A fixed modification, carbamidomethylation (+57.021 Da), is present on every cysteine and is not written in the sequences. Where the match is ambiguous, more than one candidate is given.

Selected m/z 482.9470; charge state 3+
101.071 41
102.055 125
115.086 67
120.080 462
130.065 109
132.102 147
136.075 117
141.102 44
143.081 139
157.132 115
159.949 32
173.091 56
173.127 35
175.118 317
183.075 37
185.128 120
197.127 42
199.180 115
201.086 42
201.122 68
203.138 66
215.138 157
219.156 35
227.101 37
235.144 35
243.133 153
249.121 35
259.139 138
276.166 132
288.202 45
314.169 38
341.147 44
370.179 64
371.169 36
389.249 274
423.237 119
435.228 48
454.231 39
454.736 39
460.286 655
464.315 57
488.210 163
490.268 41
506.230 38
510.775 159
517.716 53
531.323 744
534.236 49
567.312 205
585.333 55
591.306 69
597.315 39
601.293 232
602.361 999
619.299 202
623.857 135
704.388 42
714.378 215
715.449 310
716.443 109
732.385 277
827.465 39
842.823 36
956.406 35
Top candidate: IEAGTFLIAAAITR
P(correct): 99%
Mods: none
Error: -3.5 ppm
Intensity explained: 68%
Bonds covered: 9 of 13
Measured neutral mass: 1445.819 Da
Residues whose order the peaks leave open: I1-E2, G4-L7
What each peak is:
102.055 imm. E
115.086 int AA-CO
120.080 imm. F
143.081 int AA
157.132 int IA-CO
173.091 int EA-CO
175.118 y1
183.075 int EA-H2O
185.128 int IA
201.086 int EA
215.138 a2
243.133 b2
249.121 int TF
259.139 y2-NH3
276.166 y2
314.169 b3
389.249 y3
454.231 b5-H2O
460.286 y4
531.323 y5
585.333 y6-NH3
601.293 b6-H2O
602.361 y6
714.378 b7-H2O
715.449 y7
732.385 b7
827.465 b8-H2O

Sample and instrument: Sample details: organism: Synechococcus; treatment: cyanophage infection. Proteins were subjected to digestion with trypsin. Fragmentation: HCD; instrument: Q Exactive.